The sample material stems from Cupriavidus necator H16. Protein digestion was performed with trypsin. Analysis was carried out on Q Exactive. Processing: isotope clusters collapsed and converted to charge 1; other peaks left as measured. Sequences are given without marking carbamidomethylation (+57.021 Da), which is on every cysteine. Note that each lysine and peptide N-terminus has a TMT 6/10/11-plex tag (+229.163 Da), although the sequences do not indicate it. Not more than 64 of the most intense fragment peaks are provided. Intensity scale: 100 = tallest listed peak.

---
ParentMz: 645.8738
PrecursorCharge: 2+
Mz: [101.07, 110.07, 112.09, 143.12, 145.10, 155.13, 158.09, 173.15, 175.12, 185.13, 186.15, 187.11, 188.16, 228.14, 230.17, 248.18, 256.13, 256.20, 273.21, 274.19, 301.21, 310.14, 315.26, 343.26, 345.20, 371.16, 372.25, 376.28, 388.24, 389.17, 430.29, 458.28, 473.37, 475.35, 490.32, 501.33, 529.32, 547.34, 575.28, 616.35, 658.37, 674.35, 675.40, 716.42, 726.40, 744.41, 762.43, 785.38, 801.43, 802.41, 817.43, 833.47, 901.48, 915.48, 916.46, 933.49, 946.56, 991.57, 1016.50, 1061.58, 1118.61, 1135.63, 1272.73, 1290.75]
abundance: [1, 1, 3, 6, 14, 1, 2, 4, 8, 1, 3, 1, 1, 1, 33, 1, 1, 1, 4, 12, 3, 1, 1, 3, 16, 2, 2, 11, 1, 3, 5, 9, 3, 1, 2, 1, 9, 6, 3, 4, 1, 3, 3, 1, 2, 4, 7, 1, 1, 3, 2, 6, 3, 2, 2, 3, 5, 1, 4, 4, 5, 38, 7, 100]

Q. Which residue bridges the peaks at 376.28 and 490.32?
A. For a gap of 114.04, the match is asparagine (N), with residue mass 114.04.

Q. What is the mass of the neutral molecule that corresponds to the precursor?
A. 1289.733 Da = 2 × (m/z − 1.00728).

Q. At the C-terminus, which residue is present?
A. Lysine [K].

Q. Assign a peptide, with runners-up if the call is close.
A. DLASQGNK - high

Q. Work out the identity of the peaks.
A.
101.07  Imm-Q
230.17  intact tag
345.20  b1
376.28  y1
430.29  a2
458.28  b2
490.32  y2
501.33  a3
529.32  b3
547.34  y3
616.35  b4
658.37  y4-17
675.40  y4
716.42  a5
726.40  b5-18
744.41  b5
762.43  y5
801.43  b6
833.47  y6
915.48  b7
946.56  y7
1290.75  precursor

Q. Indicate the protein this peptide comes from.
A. ABC-type transporter, periplasmic component (H16_A0935, Q0KD40), residues 105 to 112.

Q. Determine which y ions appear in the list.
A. y1, y2, y3, y4, y5, y6 and y7.

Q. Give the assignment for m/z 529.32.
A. The signal at m/z 529.32 corresponds to b3, namely the first 3 residues (DLA), charge 1+.